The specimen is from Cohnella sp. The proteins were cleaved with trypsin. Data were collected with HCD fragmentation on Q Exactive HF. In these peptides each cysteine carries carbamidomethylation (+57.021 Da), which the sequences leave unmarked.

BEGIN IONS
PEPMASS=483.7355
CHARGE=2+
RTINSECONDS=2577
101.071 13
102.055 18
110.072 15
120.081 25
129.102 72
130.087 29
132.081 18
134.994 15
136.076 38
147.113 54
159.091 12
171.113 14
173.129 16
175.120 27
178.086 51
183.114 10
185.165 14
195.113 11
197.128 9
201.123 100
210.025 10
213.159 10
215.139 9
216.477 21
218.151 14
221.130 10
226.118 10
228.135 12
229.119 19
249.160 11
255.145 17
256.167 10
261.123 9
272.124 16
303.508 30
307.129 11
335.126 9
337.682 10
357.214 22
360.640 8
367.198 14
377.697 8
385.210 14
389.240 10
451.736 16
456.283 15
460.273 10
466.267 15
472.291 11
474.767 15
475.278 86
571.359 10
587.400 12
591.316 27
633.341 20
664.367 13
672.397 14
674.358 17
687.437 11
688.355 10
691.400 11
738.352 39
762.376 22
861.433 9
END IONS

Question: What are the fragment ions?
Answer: y1 +K = 147.113 | y2 +A = 218.151 | y4 +EI = 460.273 | y5 +M = 591.316 | y6 +M[+15.9949] = 738.352 | b2 +DL = 229.119 | y1-H2O = 129.102 | y1-NH3 = 130.087 | y6-CH4SO = 674.358 | a2 = 201.123 | precursor-CH4SO²⁺ = 451.736 | imm(E) = 102.055

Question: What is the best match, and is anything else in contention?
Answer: DLM[+15.9949]MEIAK (95%); or DLMM[+15.9949]EIAK (5%)
The fragments leave the site open.

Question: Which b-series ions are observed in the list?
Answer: b2.